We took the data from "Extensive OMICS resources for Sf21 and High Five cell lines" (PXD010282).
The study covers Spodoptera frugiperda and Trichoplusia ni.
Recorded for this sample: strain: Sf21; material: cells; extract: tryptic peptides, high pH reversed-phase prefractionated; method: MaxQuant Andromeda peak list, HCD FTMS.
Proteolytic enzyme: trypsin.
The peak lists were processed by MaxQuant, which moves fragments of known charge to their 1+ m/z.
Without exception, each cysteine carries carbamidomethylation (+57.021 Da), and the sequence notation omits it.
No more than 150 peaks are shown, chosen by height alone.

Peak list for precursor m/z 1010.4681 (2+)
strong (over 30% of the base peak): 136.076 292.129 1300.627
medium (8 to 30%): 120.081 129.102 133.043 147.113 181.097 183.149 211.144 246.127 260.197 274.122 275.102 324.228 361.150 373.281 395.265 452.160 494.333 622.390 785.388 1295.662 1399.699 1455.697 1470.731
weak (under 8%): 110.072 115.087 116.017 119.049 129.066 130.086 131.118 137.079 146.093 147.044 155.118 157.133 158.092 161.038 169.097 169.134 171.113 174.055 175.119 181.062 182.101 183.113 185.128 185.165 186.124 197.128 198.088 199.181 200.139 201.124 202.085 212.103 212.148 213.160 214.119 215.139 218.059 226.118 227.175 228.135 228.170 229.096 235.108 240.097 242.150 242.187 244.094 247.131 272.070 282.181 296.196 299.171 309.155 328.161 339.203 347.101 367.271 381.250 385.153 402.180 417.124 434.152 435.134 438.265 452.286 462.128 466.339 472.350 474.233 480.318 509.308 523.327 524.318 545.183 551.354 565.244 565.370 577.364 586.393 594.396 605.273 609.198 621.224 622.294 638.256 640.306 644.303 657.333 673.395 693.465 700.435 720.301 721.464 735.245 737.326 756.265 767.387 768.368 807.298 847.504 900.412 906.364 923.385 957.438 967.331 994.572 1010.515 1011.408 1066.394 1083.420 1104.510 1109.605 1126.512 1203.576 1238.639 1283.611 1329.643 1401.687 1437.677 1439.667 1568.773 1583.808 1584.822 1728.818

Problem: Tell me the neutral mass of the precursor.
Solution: M = (m/z − 1.00728) × 2 = 2018.922 Da.

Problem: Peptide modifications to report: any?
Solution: The answer is no.

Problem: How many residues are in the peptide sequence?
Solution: Number of residues: 16.

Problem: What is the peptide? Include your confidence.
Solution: YQCLCGEDFFNNVLLK
Assignment confidence: confident, 99%

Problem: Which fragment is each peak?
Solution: 147.11 (y1), 260.20 (y2), 373.28 (y3), 472.35 (y4), 586.39 (y5), 700.44 (y6), 847.50 (y7), 994.57 (y8), 1109.61 (y9), 1238.64 (y10), 1295.66 (y11), 1455.70 (y12), 1568.77 (y13), 1728.82 (y14), 292.13 (b2), 452.16 (b3), 565.24 (b4), 129.10 (y1-H2O), 130.09 (y1-NH3), 242.19 (y2-H2O), 1437.68 (y12-H2O), 274.12 (b2-H2O), 275.10 (b2-NH3), 434.15 (b3-H2O), 435.13 (b3-NH3), 328.16 (NNV internal), 347.10 (CGE internal), 402.18 (QCL internal), 462.13 (CGED internal), 120.08 (immonium F), 133.04 (immonium C(cam)), 136.08 (immonium Y), 137.08 (immonium Y isotope)

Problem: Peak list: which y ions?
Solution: y1, y2, y3, y4, y5, y6, y7, y8, y9, y10, y11, y12, y13 and y14.

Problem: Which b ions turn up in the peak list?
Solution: b2, b3 and b4.

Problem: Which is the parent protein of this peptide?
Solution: SFRICE_013774 (SFRICE_013774, A0A2H1VTM4, Spodoptera frugiperda), residues 290 to 305; it is shared, with other genes numbering 2.